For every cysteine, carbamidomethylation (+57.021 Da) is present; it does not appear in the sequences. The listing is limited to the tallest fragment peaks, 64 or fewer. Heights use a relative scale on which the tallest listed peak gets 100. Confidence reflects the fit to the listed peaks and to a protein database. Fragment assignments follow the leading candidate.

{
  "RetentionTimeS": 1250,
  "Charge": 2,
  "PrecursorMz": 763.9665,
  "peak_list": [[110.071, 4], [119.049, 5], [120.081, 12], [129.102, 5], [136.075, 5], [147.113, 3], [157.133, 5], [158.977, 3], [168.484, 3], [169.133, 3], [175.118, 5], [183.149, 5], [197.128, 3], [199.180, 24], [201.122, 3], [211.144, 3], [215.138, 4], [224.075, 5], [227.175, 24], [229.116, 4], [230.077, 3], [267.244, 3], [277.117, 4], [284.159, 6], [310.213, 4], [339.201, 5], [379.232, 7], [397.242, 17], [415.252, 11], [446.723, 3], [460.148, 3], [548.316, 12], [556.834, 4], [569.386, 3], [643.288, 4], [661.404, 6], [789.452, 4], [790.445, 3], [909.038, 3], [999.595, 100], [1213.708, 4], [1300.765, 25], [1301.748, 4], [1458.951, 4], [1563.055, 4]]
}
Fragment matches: Y immonium (136.075) | y1 (175.118) | LP-CO internal (183.149) | TL-H2O internal (197.128) | a2 (199.180) | IS internal (201.122) | LP internal (211.144) | TL internal (215.138) | b2 (227.175) | PIQ internal (339.201) | b4-H2O (397.242) | b4 (415.252) | y4 (548.316) | y9²⁺ (556.834) | y5 (661.404) | y6 (789.452) | y8 (999.595) | y10 (1213.708) | y11 (1300.765)
Ranking:
1. IISTLPIQLPYIR (0.99)
Mods: none | Elemental formula: C73H123N17O18 | Precursor mass error: -3.1 ppm | Source protein: DUF1683 family protein (DDB_G0287157, Q54KR2) | Location: 1389-1401 | Species: Dictyostelium discoideum | Precursor neutral mass: 1525.918 Da | Stretches of unproven order: P6-I7, P10-I12

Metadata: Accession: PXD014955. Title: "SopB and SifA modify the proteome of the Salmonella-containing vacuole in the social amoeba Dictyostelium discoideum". Species in the dataset: Dictyostelium discoideum and Salmonella enterica subsp. enterica serovar Typhimurium str. 14028S. Sample details: fraction: gel slice 2. Protease for the digest: trypsin. MS/MS on Q Exactive, fragmentation by HCD.